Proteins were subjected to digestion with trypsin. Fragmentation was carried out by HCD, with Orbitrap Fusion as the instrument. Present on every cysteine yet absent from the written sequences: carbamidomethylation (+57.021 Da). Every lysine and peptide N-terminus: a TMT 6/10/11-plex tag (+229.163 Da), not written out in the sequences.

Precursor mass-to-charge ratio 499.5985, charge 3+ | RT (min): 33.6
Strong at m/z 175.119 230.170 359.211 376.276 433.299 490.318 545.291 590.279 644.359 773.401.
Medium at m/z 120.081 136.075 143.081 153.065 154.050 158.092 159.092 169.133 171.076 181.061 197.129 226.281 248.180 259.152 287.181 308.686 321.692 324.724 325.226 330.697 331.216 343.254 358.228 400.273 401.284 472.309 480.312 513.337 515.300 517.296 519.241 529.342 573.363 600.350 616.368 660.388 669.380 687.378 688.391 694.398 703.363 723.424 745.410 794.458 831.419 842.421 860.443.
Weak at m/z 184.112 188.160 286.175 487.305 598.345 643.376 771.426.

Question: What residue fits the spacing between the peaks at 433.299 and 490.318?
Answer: A difference of 57.019 is observed; it matches glycine (G), residue mass 57.021.

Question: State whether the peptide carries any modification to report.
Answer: Affirmative: oxidation on M6.

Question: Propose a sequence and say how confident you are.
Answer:
#1 EWVESM[+15.9949]GGK	very strong, 99%

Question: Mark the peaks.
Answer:
159.092	imm. W
230.170	intact tag
331.216	a1
359.211	b1
376.276	y1
433.299	y2
472.309	y3-H2O
490.318	y3
517.296	a2
545.291	b2
616.368	a3
644.359	b3
660.388	y5-CH4SO
745.410	a4
773.401	b4
842.421	b5-H2O

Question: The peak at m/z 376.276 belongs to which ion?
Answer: The m/z 376.276 peak is y1, meaning the last residue (K), charge 1+.

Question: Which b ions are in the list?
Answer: b1, b2, b3 and b4.

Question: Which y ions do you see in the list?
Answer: y1, y2 and y3.